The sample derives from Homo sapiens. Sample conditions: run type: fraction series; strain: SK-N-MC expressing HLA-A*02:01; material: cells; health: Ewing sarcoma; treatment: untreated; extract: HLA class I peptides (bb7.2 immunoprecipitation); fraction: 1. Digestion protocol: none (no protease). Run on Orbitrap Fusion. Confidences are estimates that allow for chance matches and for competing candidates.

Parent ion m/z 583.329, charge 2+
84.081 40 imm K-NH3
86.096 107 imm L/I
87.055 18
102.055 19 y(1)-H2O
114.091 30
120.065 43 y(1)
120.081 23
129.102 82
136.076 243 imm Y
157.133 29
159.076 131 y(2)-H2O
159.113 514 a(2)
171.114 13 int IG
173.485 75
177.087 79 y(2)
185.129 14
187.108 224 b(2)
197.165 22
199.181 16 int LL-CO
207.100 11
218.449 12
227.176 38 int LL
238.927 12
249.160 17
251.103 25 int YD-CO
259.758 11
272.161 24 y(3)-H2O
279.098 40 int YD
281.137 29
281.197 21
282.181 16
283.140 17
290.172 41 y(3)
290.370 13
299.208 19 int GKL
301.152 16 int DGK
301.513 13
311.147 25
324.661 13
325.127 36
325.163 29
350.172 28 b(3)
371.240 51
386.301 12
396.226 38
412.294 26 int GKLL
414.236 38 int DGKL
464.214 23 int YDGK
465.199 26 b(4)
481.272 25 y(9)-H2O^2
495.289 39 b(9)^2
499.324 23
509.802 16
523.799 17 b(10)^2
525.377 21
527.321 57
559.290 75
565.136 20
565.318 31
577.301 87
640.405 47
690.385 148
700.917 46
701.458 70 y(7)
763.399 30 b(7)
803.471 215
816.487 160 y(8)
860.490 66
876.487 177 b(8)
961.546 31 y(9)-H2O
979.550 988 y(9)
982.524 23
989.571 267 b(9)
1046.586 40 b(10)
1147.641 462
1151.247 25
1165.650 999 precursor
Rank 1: SVYDGKLLIGT
Confidence: almost certain
Monoisotopic mass: 1164.6390 Da
Source protein: Serum paraoxonase/arylesterase 2 (PON2, Q15165)
Position in protein: 334-344
Organism: Homo sapiens
Observed mass: 1164.643 Da